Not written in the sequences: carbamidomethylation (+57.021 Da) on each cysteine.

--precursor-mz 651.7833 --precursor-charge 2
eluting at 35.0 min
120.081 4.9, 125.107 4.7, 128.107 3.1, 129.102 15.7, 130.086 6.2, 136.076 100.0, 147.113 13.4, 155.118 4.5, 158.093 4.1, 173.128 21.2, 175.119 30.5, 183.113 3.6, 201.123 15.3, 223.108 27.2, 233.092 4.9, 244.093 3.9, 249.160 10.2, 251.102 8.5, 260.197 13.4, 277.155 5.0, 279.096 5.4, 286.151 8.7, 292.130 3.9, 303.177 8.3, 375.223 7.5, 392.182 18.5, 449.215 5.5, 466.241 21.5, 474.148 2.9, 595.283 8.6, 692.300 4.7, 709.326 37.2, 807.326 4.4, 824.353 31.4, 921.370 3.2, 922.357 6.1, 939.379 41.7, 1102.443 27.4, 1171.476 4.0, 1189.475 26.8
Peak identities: 136.076 (imm. Y), 939.379 (y7), 709.326 (y5), 824.353 (y6), 175.119 (y1), 1102.443 (y8), 223.108 (int(SY-CO)), 1189.475 (y9), 466.241 (y3), 173.128 (a2), 201.123 (b2), 286.151 (y2-NH3), 595.283 (y4), 251.102 (int(SY)), 303.177 (y2), 922.357 (y7-NH3), 449.215 (y3-NH3), 279.096 (int(YD)), 233.092 (int(SY-H2O)), 692.300 (y5-NH3), 807.326 (y6-NH3), 158.093 (y1-NH3), 244.093 (int(NE)), 292.130 (int(YQ)), 183.113 (b2-H2O), 921.370 (y7-H2O), 474.148 (int(DDNE))
Sequence: LSYDDNEYQR
How sure: almost certain
Formula: C55H79N15O22 | Precursor error: -0.3 ppm | Explained intensity: 81% | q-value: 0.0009 | From protein: Treponemal membrane protein, putative (TDE_2433, Q73JI5) | Location: 20-29 | Species: Treponema denticola | Neutral mass: 1301.552 Da | Peptide ends: one end was not made by the enzyme | Residues the ladder does not order: none

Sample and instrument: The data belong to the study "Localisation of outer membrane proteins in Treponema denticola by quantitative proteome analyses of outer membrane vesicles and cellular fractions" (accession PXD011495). Species of origin: Treponema denticola ATCC 35405. Recorded for this sample: strain: ATCC 35405. Digestion was done with trypsin. Tandem mass spectra were obtained on Q Exactive.